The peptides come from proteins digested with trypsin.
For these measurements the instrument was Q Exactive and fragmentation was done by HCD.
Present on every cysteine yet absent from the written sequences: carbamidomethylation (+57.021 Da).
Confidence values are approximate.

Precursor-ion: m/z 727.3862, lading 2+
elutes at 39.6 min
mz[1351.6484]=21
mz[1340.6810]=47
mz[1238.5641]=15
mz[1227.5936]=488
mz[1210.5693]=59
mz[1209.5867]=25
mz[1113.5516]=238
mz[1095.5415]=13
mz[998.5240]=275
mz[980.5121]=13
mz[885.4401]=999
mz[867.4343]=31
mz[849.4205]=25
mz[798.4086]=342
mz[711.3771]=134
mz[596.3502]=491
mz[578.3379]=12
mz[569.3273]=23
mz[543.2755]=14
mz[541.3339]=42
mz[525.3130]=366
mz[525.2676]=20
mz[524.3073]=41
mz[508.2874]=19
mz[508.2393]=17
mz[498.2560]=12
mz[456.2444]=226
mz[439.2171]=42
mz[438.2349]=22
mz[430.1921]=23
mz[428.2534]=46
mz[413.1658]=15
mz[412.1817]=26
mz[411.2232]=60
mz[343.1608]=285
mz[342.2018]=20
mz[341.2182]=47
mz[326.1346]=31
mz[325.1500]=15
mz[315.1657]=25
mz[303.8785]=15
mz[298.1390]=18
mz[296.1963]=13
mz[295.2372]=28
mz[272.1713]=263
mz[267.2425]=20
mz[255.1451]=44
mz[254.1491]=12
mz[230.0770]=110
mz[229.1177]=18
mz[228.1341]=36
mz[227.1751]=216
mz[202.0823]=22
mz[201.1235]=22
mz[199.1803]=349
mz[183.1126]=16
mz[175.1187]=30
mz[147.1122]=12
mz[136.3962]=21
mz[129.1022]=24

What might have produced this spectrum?
ILNDLSSDAPGVPR
Reliability: 0.99

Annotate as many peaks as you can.
885.4401 is y9, 596.3502 is y6, 1227.5936 is y12, 525.3130 is y5, 199.1803 is a2, 798.4086 is y8, 343.1608 is int(LND), 998.5240 is y10, 272.1713 is y2, 1113.5516 is y11, 456.2444 is b4, 227.1751 is b2, 711.3771 is y7, 230.0770 is int(ND), 1210.5693 is y12-17, 341.2182 is b3, 1340.6810 is y13, 255.1451 is y2-17, 541.3339 is a5, 439.2171 is b4-17, 228.1341 is int(LN), 867.4343 is y9-18, 175.1187 is y1, 1209.5867 is y12-18, 569.3273 is b5, 430.1921 is int(NDLS), 201.1235 is int(LS), 438.2349 is b4-18, 202.0823 is int(ND-28), 508.2874 is y5-17, 229.1177 is int(DL), 183.1126 is int(LS-18), 980.5121 is y10-18, 1095.5415 is y11-18, 254.1491 is int(PGV)

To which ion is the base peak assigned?
mz=885.4401; ion=y9; description=the last 9 residues (SSDAPGVPR), charge 1+